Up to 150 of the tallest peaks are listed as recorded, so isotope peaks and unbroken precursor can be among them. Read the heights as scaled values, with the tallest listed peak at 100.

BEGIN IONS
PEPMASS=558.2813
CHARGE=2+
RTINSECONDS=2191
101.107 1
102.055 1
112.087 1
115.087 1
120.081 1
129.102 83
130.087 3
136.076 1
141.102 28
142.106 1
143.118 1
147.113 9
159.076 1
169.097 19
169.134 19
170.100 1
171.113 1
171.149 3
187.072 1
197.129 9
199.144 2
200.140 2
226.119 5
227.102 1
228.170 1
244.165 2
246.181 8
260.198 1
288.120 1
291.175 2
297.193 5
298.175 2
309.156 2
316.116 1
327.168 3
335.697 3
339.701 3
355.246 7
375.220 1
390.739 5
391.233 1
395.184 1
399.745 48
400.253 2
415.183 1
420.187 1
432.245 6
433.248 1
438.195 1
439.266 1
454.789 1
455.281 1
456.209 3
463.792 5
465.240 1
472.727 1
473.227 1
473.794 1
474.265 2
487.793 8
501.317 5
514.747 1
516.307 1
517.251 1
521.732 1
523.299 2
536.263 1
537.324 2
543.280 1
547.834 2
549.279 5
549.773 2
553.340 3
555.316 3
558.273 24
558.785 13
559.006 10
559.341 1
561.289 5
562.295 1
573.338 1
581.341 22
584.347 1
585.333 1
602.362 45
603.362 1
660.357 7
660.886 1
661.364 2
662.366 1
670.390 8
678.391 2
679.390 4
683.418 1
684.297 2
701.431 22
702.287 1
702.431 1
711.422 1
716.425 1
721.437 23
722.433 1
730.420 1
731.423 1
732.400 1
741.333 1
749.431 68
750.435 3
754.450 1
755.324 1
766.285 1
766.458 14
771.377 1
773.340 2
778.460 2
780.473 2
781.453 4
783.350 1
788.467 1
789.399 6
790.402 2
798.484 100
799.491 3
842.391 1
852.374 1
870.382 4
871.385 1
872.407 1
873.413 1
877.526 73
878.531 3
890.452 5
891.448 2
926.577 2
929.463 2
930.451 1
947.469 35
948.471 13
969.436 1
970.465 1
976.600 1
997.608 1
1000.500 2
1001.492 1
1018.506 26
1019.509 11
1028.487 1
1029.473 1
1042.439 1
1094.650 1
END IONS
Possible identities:
* PAGTEVEGEVK	very high
Precursor error: -2.3 ppm; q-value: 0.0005; Termini: one end was not made by the enzyme
Fragment assignments: 129.102 -> y1-H2O+, 947.469 -> y9+, 141.102 -> a2+, 1018.506 -> y10+, 169.097 -> b2+, 948.471 -> y9+ isotope, 1019.509 -> y10+ isotope, 147.113 -> y1+, 246.181 -> y2+, 660.357 -> y6+, 789.399 -> y7+, 432.245 -> y4+, 549.279 -> precursor-H2O++, 890.452 -> y8+, 226.119 -> b3+, 561.289 -> y5+, 870.382 -> b9+, 456.209 -> b5+, 130.087 -> y1-NH3+, 327.168 -> b4+, 790.402 -> y7+ isotope, 1000.500 -> y10-H2O+, 929.463 -> y9-H2O+, 661.364 -> y6+ isotope, 309.156 -> b4-H2O+, 549.773 -> precursor-NH3++, 891.448 -> y8+ isotope, 438.195 -> b5-H2O+, 871.385 -> b9+ isotope, 102.055 -> Imm-E, 228.170 -> y2-H2O+, 142.106 -> a2+ isotope, 842.391 -> a9+, 170.100 -> b2+ isotope, 852.374 -> b9-H2O+, 375.220 -> y3+, 930.451 -> y9-NH3+, 288.120 -> int GTE, 415.183 -> int EVEG, 433.248 -> y4+ isotope, 101.107 -> Imm-K, 662.366 -> y6+ 2nd isotope, 562.295 -> y5+ isotope, 316.116 -> int EGE, 543.280 -> y5-H2O+

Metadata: The digestion used trypsin. Setup: Orbitrap Exploris 480, HCD.